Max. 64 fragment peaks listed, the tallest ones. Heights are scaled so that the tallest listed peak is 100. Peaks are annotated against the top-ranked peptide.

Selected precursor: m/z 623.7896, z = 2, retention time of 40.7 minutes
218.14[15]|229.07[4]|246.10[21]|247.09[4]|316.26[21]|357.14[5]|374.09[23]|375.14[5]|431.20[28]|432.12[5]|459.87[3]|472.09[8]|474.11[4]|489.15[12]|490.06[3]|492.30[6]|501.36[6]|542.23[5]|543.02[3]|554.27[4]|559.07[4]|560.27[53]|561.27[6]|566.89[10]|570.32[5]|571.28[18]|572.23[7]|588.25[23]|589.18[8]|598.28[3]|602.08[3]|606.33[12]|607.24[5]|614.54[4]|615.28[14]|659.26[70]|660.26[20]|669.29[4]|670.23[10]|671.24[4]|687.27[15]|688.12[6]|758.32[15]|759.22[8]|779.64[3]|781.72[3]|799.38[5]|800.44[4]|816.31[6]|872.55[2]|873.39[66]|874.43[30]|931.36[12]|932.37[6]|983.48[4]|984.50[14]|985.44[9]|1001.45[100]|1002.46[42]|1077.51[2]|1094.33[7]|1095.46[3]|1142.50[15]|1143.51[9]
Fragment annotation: 218.14 -> a2, 229.07 -> b2-NH3, 246.10 -> b2, 316.26 -> y2, 357.14 -> b3-NH3, 374.09 -> b3, 375.14 -> b3 M+1, 431.20 -> y3, 432.12 -> y3 M+1, 472.09 -> b4-NH3, 489.15 -> b4, 490.06 -> b4 M+1, 501.36 -> y8++, 542.23 -> y4-H2O, 560.27 -> y4, 561.27 -> y4 M+1, 566.89 -> y9++, 570.32 -> b5-H2O, 571.28 -> b5-NH3, 572.23 -> b5-NH3 M+1, 588.25 -> b5, 589.18 -> b5 M+1, 659.26 -> y5, 660.26 -> y5 M+1, 669.29 -> b6-H2O, 670.23 -> b6-NH3, 671.24 -> b6-NH3 M+1, 687.27 -> b6, 688.12 -> b6 M+1, 758.32 -> y6, 759.22 -> y6 M+1, 799.38 -> b7-NH3, 816.31 -> b7, 873.39 -> y7, 874.43 -> y7 M+1, 931.36 -> b8, 932.37 -> b8 M+1, 983.48 -> y8-H2O, 984.50 -> y8-NH3, 985.44 -> y8-NH3 M+1, 1001.45 -> y8, 1002.46 -> y8 M+1, 1077.51 -> b9-NH3, 1094.33 -> b9, 1095.46 -> b9 M+1
Likeliest peptide: NMQDVVEDYK[Label:13C(6)]
Posterior probability: 0.99
Mods: a heavy SILAC label on K10 | Elemental formula: C46[13C]6H81N13O20S | Theoretical neutral mass: 1245.5643 Da | Share of listed intensity explained: 88% | Backbone bonds with an ion: 9 of 9 | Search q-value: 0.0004 | From protein: Keratin, type II cytoskeletal 1b (Krt77, Q6IFZ6) | Precursor neutral mass: 1245.565 Da | Residues whose order the peaks leave open: none

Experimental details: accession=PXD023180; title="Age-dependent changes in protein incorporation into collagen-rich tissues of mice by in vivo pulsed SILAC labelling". Sampled organism(s): Mus musculus. Experimental condition: treatment: pulsed SILAC heavy lysine diet. Protease for the digest: trypsin. The fragmentation method was CID. The fragment scans are low resolution (about ±0.5 m/z).